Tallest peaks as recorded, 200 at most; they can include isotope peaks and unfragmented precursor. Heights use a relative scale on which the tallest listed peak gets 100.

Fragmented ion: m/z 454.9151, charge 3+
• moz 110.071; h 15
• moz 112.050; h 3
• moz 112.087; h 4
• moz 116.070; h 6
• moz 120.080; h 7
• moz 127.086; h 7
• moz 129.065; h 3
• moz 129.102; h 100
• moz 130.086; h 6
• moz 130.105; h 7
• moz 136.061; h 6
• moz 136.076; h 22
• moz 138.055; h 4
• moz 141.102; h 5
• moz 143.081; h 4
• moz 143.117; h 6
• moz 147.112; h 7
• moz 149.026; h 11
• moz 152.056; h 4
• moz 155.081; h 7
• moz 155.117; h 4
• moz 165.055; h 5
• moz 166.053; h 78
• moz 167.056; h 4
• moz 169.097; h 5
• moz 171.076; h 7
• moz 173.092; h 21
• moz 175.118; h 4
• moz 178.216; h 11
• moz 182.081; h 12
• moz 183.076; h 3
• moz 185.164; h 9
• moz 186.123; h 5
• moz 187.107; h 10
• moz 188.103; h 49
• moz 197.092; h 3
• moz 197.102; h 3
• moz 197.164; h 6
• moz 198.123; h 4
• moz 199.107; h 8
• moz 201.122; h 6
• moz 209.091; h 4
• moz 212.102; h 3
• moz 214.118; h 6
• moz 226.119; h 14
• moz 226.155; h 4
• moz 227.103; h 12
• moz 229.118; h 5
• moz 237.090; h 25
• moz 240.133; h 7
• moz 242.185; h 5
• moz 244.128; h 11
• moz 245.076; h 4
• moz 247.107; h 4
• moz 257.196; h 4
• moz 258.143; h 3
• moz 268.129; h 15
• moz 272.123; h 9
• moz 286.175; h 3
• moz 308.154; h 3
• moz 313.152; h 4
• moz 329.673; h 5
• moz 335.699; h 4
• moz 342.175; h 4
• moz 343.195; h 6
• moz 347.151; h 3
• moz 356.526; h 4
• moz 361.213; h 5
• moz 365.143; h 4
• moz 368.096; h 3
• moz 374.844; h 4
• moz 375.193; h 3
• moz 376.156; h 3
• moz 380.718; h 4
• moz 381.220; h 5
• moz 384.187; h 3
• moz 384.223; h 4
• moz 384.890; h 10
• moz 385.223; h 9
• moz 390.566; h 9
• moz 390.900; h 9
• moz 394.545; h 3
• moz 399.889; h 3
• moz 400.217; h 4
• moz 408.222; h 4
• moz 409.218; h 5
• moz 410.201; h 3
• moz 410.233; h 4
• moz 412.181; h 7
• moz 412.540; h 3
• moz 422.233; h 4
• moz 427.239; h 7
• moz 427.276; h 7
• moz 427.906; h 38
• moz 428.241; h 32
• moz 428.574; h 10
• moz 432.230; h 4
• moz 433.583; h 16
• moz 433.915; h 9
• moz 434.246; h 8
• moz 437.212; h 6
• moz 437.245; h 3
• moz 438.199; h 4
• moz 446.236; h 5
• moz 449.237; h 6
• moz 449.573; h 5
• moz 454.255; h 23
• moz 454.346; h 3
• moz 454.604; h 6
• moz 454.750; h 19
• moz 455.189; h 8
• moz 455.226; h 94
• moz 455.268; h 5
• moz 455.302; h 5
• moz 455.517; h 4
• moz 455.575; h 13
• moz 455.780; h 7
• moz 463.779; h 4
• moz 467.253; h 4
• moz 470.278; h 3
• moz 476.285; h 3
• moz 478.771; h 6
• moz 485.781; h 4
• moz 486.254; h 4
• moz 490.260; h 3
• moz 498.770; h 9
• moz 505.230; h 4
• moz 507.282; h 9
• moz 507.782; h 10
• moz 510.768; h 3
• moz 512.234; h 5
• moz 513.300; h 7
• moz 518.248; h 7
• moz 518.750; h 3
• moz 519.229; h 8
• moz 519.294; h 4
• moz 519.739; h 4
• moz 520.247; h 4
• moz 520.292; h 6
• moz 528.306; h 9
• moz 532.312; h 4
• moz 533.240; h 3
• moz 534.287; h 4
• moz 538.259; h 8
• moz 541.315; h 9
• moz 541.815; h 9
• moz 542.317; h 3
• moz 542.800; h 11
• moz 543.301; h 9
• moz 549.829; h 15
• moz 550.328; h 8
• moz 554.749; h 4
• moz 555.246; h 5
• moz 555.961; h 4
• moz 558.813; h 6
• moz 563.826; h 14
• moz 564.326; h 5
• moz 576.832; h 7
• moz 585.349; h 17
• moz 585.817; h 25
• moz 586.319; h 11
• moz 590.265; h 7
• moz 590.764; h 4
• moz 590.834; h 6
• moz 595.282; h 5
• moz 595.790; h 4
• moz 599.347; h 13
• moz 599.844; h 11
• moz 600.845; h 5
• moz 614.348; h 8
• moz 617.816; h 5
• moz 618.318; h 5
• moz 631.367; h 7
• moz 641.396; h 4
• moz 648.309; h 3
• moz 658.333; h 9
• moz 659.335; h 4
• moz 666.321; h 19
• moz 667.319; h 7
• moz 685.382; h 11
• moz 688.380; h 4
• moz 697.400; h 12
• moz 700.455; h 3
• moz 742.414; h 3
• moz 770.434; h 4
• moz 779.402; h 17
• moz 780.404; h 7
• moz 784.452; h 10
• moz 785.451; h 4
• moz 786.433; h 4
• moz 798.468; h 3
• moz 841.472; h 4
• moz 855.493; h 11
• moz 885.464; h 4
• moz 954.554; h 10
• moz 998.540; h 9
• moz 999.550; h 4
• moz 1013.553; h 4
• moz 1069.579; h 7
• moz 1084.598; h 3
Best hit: KDVGLKKEDIAM[+15.9949] (99%)
Formula: C58H103N15O20S; Theoretical neutral mass: 1361.7225 Da; Protein: Acetyl-CoA acetyltransferase, mitochondrial (ACAT1, P24752); Protein positions: 338-349; Stretches of unproven order: K7-D9
Annotated peaks:
* 166.053 = y1
* 237.090 = y2
* 585.817 = y11-CH4SO²⁺
* 173.092 = y2-CH4SO
* 433.583 = prec-CH4SO³⁺
* 226.119 = b2-H2O
* 563.826 = b10²⁺
* 599.347 = b11²⁺
* 227.103 = b2-NH3
* 586.319 = y11-CH4SO²⁺ M+1
* 599.844 = b11²⁺ M+1
* 244.128 = b2
* 507.782 = b9²⁺ M+1
* 433.915 = prec-CH4SO³⁺ M+1
* 507.282 = b9²⁺
* 498.770 = b9-NH3²⁺
* 658.333 = y6-CH4SO
* 434.246 = prec-CH4SO³⁺ M+2
* 513.300 = b5
* 478.771 = y9-CH4SO²⁺
* 343.195 = b3
* 449.237 = prec-NH3³⁺
* 590.834 = b11-NH3²⁺
* 618.318 = y11²⁺ M+1
* 617.816 = y11²⁺
* 564.326 = b10²⁺ M+1
* 449.573 = prec-NH3³⁺ M+1
* 659.335 = y6-CH4SO M+1
* 641.396 = b6
* 1013.553 = b9
* 167.056 = y1 M+1
* 786.433 = y7-CH4SO
* 400.217 = b4
* 510.768 = y9²⁺
* 286.175 = y3-CH4SO

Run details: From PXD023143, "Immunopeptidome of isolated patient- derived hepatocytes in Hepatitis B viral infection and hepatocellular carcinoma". The sample is from Homo sapiens. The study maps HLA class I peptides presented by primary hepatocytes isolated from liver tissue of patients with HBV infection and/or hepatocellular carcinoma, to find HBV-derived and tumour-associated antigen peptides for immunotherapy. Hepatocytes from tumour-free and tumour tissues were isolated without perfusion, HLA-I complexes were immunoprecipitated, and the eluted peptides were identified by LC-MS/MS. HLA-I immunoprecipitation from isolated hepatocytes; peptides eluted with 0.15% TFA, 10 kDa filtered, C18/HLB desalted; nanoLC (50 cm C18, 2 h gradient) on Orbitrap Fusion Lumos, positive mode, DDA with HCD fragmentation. Recorded for this sample: extract: HLA-I bound peptides (immunoprecipitation). These peptides were analyzed without prior protease digestion. Measured on Orbitrap Fusion Lumos (HCD).